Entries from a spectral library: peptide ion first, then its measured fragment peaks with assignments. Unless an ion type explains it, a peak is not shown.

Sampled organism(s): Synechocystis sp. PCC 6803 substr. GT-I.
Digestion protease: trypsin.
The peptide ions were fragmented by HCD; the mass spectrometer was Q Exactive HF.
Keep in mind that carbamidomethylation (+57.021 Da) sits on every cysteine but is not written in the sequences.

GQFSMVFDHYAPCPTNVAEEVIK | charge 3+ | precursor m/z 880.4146
<pre>
186.0873 (rel. 69.2) b2
230.0958 (rel. 23.9) internal-PC-CO
235.1078 (rel. 6.3) internal-FS
258.0908 (rel. 38.9) internal-PC
260.1970 (rel. 10.9) y2
301.1294 (rel. 4.9) internal-HY
333.1556 (rel. 12.9) b3
359.2652 (rel. 6.5) y3
400.1613 (rel. 6.0) internal-FDH
412.2203 (rel. 5.6) internal-PTNV
420.1880 (rel. 5.0) b4
429.1972 (rel. 4.9) internal-VAEE
488.3076 (rel. 8.6) y4
550.3039 (rel. 14.1) y10(2+)
563.2235 (rel. 5.7) internal-FDHY
617.3525 (rel. 6.7) y5
630.3195 (rel. 6.9) y11(2+)
669.3040 (rel. 6.3) internal-PCPTNV
678.8442 (rel. 23.7) y12(2+)
688.3875 (rel. 26.2) y6
787.4567 (rel. 11.4) y7
901.4987 (rel. 16.8) y8
995.4763 (rel. 8.1) y17(2+)
1002.5466 (rel. 9.1) y9
1045.0059 (rel. 9.9) y18(2+)
1049.4508 (rel. 8.7) b9
1081.5878 (rel. 5.9) y10-H2O
1099.5985 (rel. 100.0) y10
1110.5265 (rel. 5.9) y19(2+)
1111.0288 (rel. 10.1) y19(2+)+i
1154.0432 (rel. 17.4) y20(2+)
1212.5116 (rel. 15.8) b10
1227.5764 (rel. 19.4) y21(2+)
1255.5554 (rel. 5.7) a11
1259.6311 (rel. 10.7) y11
1266.5352 (rel. 6.1) b11-NH3
1283.5518 (rel. 53.0) b11
1356.6866 (rel. 63.4) y12
1427.7201 (rel. 22.7) y13
1540.6315 (rel. 8.4) b13
1590.7871 (rel. 9.0) y14
</pre>
Chance of being right: 0.99

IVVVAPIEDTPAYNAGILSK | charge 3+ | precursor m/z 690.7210
<pre>
147.1130 (rel. 5.9) y1
169.0970 (rel. 17.8) internal-AP
171.1489 (rel. 4.6) internal-VV-CO
183.1493 (rel. 39.9) internal-PI-CO
185.1650 (rel. 72.2) a2
199.1439 (rel. 13.5) internal-VV
201.1241 (rel. 5.7) internal-LS
211.1447 (rel. 21.1) internal-PI
213.1600 (rel. 80.5) b2
216.1345 (rel. 4.6) y2-H2O
234.1452 (rel. 22.5) y2
245.0764 (rel. 4.7) internal-ED
270.1809 (rel. 6.1) internal-VVA
284.1969 (rel. 6.2) internal-GIL
298.2113 (rel. 4.7) internal-VVV
312.2281 (rel. 35.6) b3
340.1867 (rel. 19.4) internal-PIE
347.2289 (rel. 22.9) y3
369.2490 (rel. 6.5) internal-VVVA
411.2961 (rel. 13.8) b4
446.2028 (rel. 5.0) internal-PAYN
455.2138 (rel. 30.7) internal-PIED
482.3329 (rel. 17.5) b5
517.2870 (rel. 54.0) y10(2+)
517.3345 (rel. 14.9) y5
556.2607 (rel. 17.2) internal-PIEDT
567.8115 (rel. 6.0) y11(2+)
579.3887 (rel. 4.9) b6
588.3718 (rel. 16.9) y6
702.4141 (rel. 21.8) y7
785.9050 (rel. 6.4) y15-H2O(2+)
786.4103 (rel. 11.4) y15-H2O(2+)+i
794.9129 (rel. 5.0) y15(2+)
830.4251 (rel. 5.4) y16(2+)
865.4789 (rel. 40.4) y8
936.5176 (rel. 26.4) y9
1033.5686 (rel. 100.0) y10
1134.6165 (rel. 11.2) y11
1249.6360 (rel. 10.6) y12
1360.6666 (rel. 4.6) y13-H2O
1378.6730 (rel. 12.2) y13
</pre>
Chance of being right: 0.99

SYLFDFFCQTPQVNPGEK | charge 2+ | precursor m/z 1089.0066
<pre>
223.1077 (rel. 25.8) a2
228.1342 (rel. 14.2) internal-QV
233.1652 (rel. 4.5) internal-LF-CO
251.1028 (rel. 48.4) b2
261.1591 (rel. 4.2) internal-LF
263.1038 (rel. 5.1) internal-FD
276.1560 (rel. 4.9) y2
284.1244 (rel. 5.1) internal-PGE
346.1767 (rel. 4.9) b3-H2O
364.1867 (rel. 24.8) b3
376.1866 (rel. 20.9) internal-LFD
398.1695 (rel. 5.3) internal-NPGE
410.1704 (rel. 6.7) internal-FDF
430.2294 (rel. 82.2) y4
439.2299 (rel. 14.2) internal-PQVN
526.2632 (rel. 5.3) y5-H2O
527.2464 (rel. 4.3) y5-NH3
544.2736 (rel. 53.6) y5
608.2720 (rel. 16.2) b5-H2O
626.2849 (rel. 12.6) b5
643.3399 (rel. 16.3) y6
755.3423 (rel. 4.6) b6-H2O
773.3480 (rel. 13.6) b6
868.4527 (rel. 100.0) y8
969.4985 (rel. 38.1) y9
1080.5294 (rel. 6.7) y10-NH3
1097.5574 (rel. 13.4) y10
1257.5942 (rel. 38.1) y11
1404.6588 (rel. 34.2) y12
1551.7209 (rel. 11.7) y13
1552.7196 (rel. 15.1) y13+i
1666.7465 (rel. 21.5) y14
1813.8097 (rel. 4.3) y15
1814.8105 (rel. 5.4) y15+i
</pre>
Chance of being right: 0.99

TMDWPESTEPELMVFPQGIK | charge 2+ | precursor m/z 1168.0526
<pre>
171.1130 (rel. 8.7) internal-GI
199.1079 (rel. 4.1) internal-PE-CO
205.1009 (rel. 12.7) a2
227.1027 (rel. 16.6) internal-PE
233.0954 (rel. 12.3) b2
274.1188 (rel. 16.0) internal-DW-CO
283.1396 (rel. 3.6) internal-PQG
302.1137 (rel. 9.4) internal-DW
314.1345 (rel. 14.3) internal-PES
317.2181 (rel. 6.0) y3
348.1223 (rel. 68.8) b3
396.2233 (rel. 4.2) internal-PQGI
413.1817 (rel. 3.7) internal-WPE
506.2068 (rel. 17.4) a4
534.2017 (rel. 13.7) b4
542.3303 (rel. 73.7) y5
544.2252 (rel. 22.1) internal-PESTE
570.2957 (rel. 5.7) internal-PELMV
631.2540 (rel. 3.9) b5
689.3985 (rel. 39.6) y6
717.3637 (rel. 5.8) internal-PELMVF
788.4667 (rel. 14.6) y7
892.4437 (rel. 4.9) y16-H2O(2+)
901.4554 (rel. 19.8) y16(2+)
919.5087 (rel. 15.2) y8
994.4998 (rel. 5.9) y17(2+)
1032.5935 (rel. 7.1) y9
1059.4122 (rel. 4.5) b9-H2O
1077.4200 (rel. 4.5) b9
1258.6873 (rel. 100.0) y11
1387.7341 (rel. 18.6) y12
1488.7777 (rel. 15.9) y13
1575.8099 (rel. 24.1) y14
1704.8558 (rel. 10.3) y15
1801.9061 (rel. 58.6) y16
</pre>
Chance of being right: 0.99